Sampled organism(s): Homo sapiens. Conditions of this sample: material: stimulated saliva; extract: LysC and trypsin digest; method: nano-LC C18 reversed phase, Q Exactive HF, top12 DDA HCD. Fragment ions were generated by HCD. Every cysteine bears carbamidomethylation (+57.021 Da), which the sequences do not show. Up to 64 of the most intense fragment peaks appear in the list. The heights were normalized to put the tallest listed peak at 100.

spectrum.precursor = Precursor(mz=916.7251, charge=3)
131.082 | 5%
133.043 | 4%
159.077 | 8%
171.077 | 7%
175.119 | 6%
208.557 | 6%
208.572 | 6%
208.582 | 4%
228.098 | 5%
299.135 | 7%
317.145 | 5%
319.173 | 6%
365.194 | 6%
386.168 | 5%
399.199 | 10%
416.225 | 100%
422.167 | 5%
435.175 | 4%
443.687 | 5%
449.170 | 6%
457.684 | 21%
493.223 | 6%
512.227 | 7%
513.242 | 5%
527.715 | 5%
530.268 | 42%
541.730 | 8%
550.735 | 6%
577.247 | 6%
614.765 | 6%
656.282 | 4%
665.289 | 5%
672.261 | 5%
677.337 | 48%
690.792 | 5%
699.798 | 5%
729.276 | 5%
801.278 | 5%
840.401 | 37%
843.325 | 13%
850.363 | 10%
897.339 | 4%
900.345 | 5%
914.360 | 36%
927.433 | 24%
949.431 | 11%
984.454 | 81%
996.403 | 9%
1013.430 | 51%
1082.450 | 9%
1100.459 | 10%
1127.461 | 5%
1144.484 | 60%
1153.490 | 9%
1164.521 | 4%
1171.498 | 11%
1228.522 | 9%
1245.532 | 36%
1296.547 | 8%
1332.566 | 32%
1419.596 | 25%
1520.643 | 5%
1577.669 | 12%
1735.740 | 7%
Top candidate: INHM(ox)CGNAVSAGTSSTCGSYFNPGSR 99%
Cleavages seen: 22 of 25
Measured neutral mass: 2747.153 Da
Peaks accounted for: {"131.082": "internal-SA-28", "133.043": "C(cam) immonium", "159.077": "internal-SA", "175.119": "y1", "317.145": "internal-SAGT", "319.173": "y3", "365.194": "b3", "399.199": "y4-17", "416.225": "y4", "422.167": "b7(2+)", "449.170": "b8-17(2+)", "457.684": "b8(2+)", "512.227": "b4", "513.242": "y5-17", "530.268": "y5", "541.730": "b10-18(2+)", "550.735": "b10(2+)", "577.247": "b11-18(2+)", "614.765": "b12(2+)", "656.282": "b13-18(2+)", "665.289": "b13(2+)", "672.261": "b5", "677.337": "y6", "699.798": "b14-18(2+)", "729.276": "b6", "840.401": "y7", "843.325": "b7", "850.363": "b8-64", "897.339": "b8-17", "914.360": "b8", "927.433": "y8", "949.431": "b9-64", "984.454": "y9", "996.403": "b9-17", "1013.430": "b9", "1082.450": "b10-18", "1100.459": "b10", "1127.461": "y10-17", "1144.484": "y10", "1153.490": "b11-18", "1164.521": "b12-64", "1171.498": "b11", "1228.522": "b12", "1245.532": "y11", "1332.566": "y12", "1419.596": "y13", "1520.643": "y14", "1577.669": "y15", "1735.740": "y17"}